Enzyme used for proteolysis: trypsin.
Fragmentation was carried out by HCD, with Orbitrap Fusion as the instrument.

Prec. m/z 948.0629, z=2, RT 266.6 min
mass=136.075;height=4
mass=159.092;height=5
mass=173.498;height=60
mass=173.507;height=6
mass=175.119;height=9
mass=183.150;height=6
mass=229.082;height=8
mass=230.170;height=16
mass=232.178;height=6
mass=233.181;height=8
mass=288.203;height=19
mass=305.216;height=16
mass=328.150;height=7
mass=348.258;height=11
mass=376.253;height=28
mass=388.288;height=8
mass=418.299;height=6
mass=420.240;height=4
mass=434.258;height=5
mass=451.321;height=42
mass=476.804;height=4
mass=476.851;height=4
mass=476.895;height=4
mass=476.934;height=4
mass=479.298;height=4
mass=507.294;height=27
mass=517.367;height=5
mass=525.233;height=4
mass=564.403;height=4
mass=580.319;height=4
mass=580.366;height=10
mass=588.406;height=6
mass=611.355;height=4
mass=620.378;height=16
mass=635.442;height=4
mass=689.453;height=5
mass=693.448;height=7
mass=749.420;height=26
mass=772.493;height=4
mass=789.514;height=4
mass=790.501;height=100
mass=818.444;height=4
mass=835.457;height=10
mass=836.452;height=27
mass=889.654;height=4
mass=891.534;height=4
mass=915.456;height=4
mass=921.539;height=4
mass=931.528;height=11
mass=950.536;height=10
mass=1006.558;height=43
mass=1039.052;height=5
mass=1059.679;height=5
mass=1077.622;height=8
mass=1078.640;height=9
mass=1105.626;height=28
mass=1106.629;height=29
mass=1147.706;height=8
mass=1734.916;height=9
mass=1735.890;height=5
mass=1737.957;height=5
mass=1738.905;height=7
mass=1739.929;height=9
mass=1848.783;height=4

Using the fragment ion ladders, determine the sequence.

Neutral precursor mass: 1894.111 Da, from m/z 948.0629 at charge 2+.

Reading from the C-terminal end, the y series starts at water plus a proton (19.018):
y1 451.321: +432.303 = K(+304.21)
y2 580.366: +129.045 = E
y3 693.448: +113.082 = L/I
y4 790.501: +97.053 = P
y(n) 1059.679: +269.178 = tentatively L/I + R, order unknown
Delta (MH+ - last y): 835.44 = unidentified residues

We read the b series from the N-terminus, starting from a proton (1.007):
b1 376.253: +375.246 = A with the terminal +304.21
b2 507.294: +131.041 = M
b3 620.378: +113.084 = L/I
b4 749.420: +129.042 = E
b5 836.452: +87.032 = S
b7 1006.558: +170.106 = tentatively A + V, or G + L/I, order unknown
b8 1105.626: +99.068 = V

Combined: [TMTpro]-AMLES(170.106 Da)VPLEK[TMTpro]. These steps give only the mass of each gap. Mass does not tell L from I, so L stands for either.

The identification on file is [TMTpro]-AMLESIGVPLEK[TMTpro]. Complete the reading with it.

170.106 Da is IG, whose residues add up to 170.106.
Its calculated mass is 1894.109 Da, and the precursor gives 1894.111.

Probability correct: 0.99
Fragment annotation:
305.216: cleaved tag
348.258: a1
376.253: b1
451.321: y1
479.298: a2
507.294: b2
580.366: y2
620.378: b3
693.448: y3
749.420: b4
772.493: y4-H2O
790.501: y4
818.444: b5-H2O
836.452: b5
931.528: b6-H2O
1006.558: b7
1059.679: y7
1105.626: b8
1106.629: b8 M+1